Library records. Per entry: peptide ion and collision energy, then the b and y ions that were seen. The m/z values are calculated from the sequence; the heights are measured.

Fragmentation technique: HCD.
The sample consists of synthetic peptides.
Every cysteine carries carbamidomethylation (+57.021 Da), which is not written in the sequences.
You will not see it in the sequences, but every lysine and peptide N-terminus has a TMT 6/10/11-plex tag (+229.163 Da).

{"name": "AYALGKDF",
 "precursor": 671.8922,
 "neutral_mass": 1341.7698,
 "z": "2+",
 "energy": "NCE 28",
 "ms2": [[589.353, 999, "b7^2"], [301.207, 290, "b1"], [695.393, 200, "y4"], [464.271, 180, "b2"], [535.308, 170, "b3"], [531.839, 150, "b6^2"], [648.392, 130, "b4"], [808.477, 120, "y5"], [879.514, 110, "y6"], [1042.577, 100, "y7"], [638.371, 30, "y3"], [705.413, 30, "b5"]]}

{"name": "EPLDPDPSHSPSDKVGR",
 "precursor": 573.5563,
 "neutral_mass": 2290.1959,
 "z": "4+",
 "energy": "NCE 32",
 "ms2": [[465.923, 999, "y11^3"], [536.616, 979, "y13^3"], [684.377, 959, "b4"], [698.381, 599, "y11^2"], [537.809, 310, "y8^2"], [896.456, 240, "b6"], [494.293, 230, "y7^2"], [606.338, 210, "y9^2"], [404.561, 140, "y9^3"], [649.854, 140, "y10^2"], [359.213, 130, "b1"], [504.265, 60, "y12^3"], [755.894, 60, "y12^2"], [804.421, 60, "y13^2"], [344.737, 50, "y4^2"], [433.572, 50, "y10^3"], [456.266, 50, "b2"], [574.958, 20, "y14^3"], [645.004, 20, "y16^3"], [652.820, 20, "b10^2"], [175.119, 10, "y1"], [701.346, 10, "b11^2"], [987.578, 10, "y7"]]}

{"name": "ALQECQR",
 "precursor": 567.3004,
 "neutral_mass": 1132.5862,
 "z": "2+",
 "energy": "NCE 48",
 "ms2": [[175.119, 999, "y1"], [301.207, 679, "b1"], [414.291, 599, "b2"], [542.350, 420, "b3"], [463.208, 160, "y3"], [671.393, 160, "b4"], [303.178, 70, "y2"], [720.309, 30, "y5"]]}

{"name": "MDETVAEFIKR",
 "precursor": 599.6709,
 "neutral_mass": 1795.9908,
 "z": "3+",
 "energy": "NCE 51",
 "ms2": [[476.238, 999, "b2"], [175.119, 859, "y1"], [605.280, 839, "b3"], [706.328, 759, "b4"], [805.396, 340, "b5"], [361.211, 210, "b1"], [876.433, 190, "b6"], [1005.476, 160, "b7"], [992.609, 100, "y6"], [396.768, 70, "y4^2"], [792.529, 60, "y4"], [532.377, 40, "y2"], [1192.725, 40, "y8"], [645.461, 30, "y3"], [921.572, 30, "y5"], [1091.677, 30, "y7"], [323.234, 20, "y3^2"], [266.692, 10, "y2^2"]]}

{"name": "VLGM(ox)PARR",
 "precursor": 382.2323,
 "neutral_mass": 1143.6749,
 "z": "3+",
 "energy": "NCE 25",
 "ms2": [[499.344, 999, "b3"], [175.119, 360, "y1"], [250.159, 350, "y4^2"], [329.239, 160, "b1"], [485.789, 160, "b7^2"], [646.380, 130, "b4"], [442.323, 90, "b2"], [408.729, 70, "y7^2"], [402.257, 40, "y3"], [331.220, 30, "y2"], [352.187, 20, "y6^2"], [166.114, 10, "y2^2"]]}

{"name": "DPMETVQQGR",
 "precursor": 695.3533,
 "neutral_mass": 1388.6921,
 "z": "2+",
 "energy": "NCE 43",
 "ms2": [[1045.510, 999, "y9"], [345.197, 959, "b1"], [175.119, 370, "y1"], [702.333, 340, "b4"], [803.381, 250, "b5"], [688.374, 180, "y6"], [573.290, 130, "b3"], [817.416, 90, "y7"], [232.140, 70, "y2"], [360.199, 70, "y3"], [442.250, 70, "b2"], [488.258, 70, "y4"], [587.326, 60, "y5"], [902.449, 60, "b6"], [948.457, 60, "y8"], [1030.508, 60, "b7"]]}

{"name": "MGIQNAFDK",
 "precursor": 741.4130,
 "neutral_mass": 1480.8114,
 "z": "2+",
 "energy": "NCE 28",
 "ms2": [[376.276, 999, "y1"], [1106.550, 539, "b8"], [361.211, 260, "b1"], [531.316, 240, "b3"], [659.375, 200, "b4"], [823.451, 190, "y5"], [709.408, 180, "y4"], [951.510, 180, "y6"], [1121.615, 180, "y8"], [638.371, 160, "y3"], [418.232, 140, "b2"], [773.418, 140, "b5"], [844.455, 130, "b6"], [491.303, 120, "y2"], [991.523, 80, "b7"], [1064.594, 30, "y7"]]}

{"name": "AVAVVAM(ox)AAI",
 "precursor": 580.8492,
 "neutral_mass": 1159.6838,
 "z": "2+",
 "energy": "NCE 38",
 "ms2": [[570.381, 999, "b4"], [669.450, 909, "b5"], [740.487, 799, "b6"], [471.313, 270, "b3"], [203.139, 80, "y2"], [400.276, 80, "b2"], [132.102, 70, "y1"], [887.522, 60, "b7"], [301.207, 50, "b1"], [958.559, 20, "b8"], [274.176, 10, "y3"]]}